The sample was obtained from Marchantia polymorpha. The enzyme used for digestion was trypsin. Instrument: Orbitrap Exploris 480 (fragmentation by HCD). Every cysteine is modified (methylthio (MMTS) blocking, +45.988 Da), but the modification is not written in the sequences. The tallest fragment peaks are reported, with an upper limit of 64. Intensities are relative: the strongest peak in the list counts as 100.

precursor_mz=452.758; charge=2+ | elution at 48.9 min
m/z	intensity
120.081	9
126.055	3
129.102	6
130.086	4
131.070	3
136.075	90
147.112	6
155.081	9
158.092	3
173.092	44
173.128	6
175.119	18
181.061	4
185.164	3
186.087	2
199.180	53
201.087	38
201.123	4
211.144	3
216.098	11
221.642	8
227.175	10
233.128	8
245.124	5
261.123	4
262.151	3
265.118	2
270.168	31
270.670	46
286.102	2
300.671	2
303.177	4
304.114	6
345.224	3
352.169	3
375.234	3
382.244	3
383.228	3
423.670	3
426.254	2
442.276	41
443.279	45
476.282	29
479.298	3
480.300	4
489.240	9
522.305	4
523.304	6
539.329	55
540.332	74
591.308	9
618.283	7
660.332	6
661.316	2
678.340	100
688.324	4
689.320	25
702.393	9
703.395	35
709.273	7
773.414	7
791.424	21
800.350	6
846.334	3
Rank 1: LLSDLTSR
Confidence: 0.50
Next best: LLSDTISR (0.40)
The evidence is split between these peptides.
Peak assignments under the best match:
175.119  y(1)
262.151  y(2)
476.282  y(4)
591.308  y(5)
678.340  y(6)
791.424  y(7)
227.175  b(2)
158.092  y(1)-NH3
245.124  y(2)-NH3
660.332  y(6)-H2O
661.316  y(6)-NH3
773.414  y(7)-H2O
199.180  a(2)